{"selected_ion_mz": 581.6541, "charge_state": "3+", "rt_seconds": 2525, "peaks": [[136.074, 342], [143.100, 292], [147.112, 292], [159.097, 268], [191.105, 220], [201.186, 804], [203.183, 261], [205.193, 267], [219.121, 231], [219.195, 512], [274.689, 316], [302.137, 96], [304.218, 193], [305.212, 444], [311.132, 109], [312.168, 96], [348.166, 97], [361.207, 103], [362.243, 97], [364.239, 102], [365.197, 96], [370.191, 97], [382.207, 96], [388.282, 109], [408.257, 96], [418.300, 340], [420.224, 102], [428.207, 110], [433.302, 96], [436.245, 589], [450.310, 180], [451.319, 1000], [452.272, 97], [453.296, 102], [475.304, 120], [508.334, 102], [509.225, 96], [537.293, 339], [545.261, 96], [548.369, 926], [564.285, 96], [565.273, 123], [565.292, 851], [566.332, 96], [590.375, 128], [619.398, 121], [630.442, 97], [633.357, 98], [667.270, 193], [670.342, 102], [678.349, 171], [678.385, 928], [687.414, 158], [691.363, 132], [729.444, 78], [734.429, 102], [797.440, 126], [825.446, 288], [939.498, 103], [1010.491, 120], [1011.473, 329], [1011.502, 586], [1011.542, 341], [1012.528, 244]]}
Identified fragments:
451.319 y1 +K(itraq8)
548.369 y2 +P
274.689 y2++
619.398 y3 +A
436.245 b1 +(itraq8)-M
565.292 b2 +E
678.385 b3 +L
825.446 b4 +F
1011.502 b6 +AD
408.257 a1
537.293 a2
305.212 whole tag
Peptide: (itraq8)-MELFADIAPK(itraq8) (confident, 99%)
Formula: C66[13C]14H131N17[15N]2O21S
Theoretical neutral mass: 1741.9898 Da
Precursor error: -28.3 ppm
Bonds covered: 8 of 9
Organism: Arachis hypogaea
Measured neutral mass: 1741.940 Da
Residues the ladder does not order: A5-D6

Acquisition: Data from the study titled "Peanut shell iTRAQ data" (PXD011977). This sample is of Arachis hypogaea origin. Recorded for this sample: run type: fraction series; material: shell; extract: high-pH reversed-phase peptide fraction; itraq channels: mixed treatment conditions. The proteins underwent trypsin digestion. The instrument was TripleTOF 5600.